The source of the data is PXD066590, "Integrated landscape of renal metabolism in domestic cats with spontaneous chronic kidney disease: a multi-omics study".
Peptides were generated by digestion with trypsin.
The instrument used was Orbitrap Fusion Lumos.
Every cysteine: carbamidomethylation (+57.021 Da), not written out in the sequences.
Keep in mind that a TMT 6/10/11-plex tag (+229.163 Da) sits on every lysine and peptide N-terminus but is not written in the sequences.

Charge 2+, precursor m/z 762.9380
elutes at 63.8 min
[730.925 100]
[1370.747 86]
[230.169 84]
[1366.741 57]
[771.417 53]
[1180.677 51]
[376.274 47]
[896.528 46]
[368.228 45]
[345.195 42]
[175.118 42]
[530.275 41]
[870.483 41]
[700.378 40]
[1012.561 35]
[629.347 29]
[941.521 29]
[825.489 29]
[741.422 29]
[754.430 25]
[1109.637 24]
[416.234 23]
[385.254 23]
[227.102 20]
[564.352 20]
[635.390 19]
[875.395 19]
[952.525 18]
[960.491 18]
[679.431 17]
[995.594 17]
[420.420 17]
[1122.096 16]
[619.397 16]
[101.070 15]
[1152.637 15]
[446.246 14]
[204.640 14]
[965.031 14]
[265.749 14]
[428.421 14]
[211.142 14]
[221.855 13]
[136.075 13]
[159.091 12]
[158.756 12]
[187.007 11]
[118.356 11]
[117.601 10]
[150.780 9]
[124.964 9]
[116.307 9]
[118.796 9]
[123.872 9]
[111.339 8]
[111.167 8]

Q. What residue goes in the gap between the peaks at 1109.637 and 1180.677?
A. Here the gap is 71.040, a match for alanine (A) with its residue mass of 71.037.

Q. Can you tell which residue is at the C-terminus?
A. That is arginine (R).

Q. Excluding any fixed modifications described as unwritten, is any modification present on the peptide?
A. Yes, the peptide bears deamidation on N1.

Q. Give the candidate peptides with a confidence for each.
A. N[+0.9840]ANVAAVAAQPLR
Confidence in the match: 99%

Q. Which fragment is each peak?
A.
175.118: y1
385.254: y3
825.489: y8
896.528: y9
995.594: y10
1109.637: y11
1180.677: y12
345.195: b1
416.234: b2
530.275: b3
629.347: b4
700.378: b5
771.417: b6
870.483: b7
941.521: b8
1012.561: b9
368.228: y3-NH3
754.430: precursor-NH3++
211.142: int. PL
101.070: imm Q
230.169: intact tag

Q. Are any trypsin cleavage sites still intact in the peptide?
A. No missed sites.

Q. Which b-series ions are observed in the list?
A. b1, b2, b3, b4, b5, b6, b7, b8 and b9.